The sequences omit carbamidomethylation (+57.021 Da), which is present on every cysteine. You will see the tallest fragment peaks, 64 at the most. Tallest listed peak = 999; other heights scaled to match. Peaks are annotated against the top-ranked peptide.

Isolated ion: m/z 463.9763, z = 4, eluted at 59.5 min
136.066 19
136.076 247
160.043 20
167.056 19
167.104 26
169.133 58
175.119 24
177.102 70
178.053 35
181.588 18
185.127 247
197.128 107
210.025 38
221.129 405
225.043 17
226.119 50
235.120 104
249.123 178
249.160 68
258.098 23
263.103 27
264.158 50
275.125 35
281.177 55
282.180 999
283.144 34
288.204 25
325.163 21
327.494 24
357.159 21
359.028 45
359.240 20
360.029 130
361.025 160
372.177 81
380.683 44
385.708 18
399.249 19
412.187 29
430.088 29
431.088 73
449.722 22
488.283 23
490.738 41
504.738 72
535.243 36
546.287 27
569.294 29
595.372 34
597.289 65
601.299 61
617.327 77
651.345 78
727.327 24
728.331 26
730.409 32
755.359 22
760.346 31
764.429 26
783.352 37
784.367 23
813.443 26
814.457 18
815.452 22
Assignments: [(185.13, "y1"), (282.18, "y2"), (601.30, "y5"), (249.12, "b2"), (412.19, "b3"), (783.35, "b6"), (504.74, "b8(2+)"), (221.13, "a2"), (755.36, "a6"), (226.12, "internal PQ"), (235.12, "internal PH"), (263.10, "internal FD"), (275.13, "internal HH"), (357.16, "internal PQM"), (372.18, "internal PHH"), (535.24, "internal YPHH"), (597.29, "internal PHHPQ"), (728.33, "internal PHHPQM"), (136.08, "imm. Y")]
Candidate peptides:
1. TFYPHHPQMLGFDPR[Label:13C(6)15N(4)], probability 0.99
Modified residues: a heavy SILAC label on R15
Molecular formula: C80[13C]6H119N19[15N]4O21S
Calculated monoisotopic mass: 1851.8754 Da
Matched intensity: 60%
Backbone bonds with an ion: 7 of 14
Species: Homo sapiens
Precursor neutral mass: 1851.876 Da
Order not shown by the fragments: T1-F2, P4-H6, P7-Q8, M9-L10, G11-D13

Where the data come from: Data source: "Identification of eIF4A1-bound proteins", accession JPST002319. The sample was prepared from Homo sapiens. Sample details: strain: HEK293; material: cells; extract: streptavidin pulldown; silac mix: light naive cells vs heavy SBP-tagged eIF4A1-expressing cells. Protein digestion was performed with trypsin. MS instrument: Q Exactive.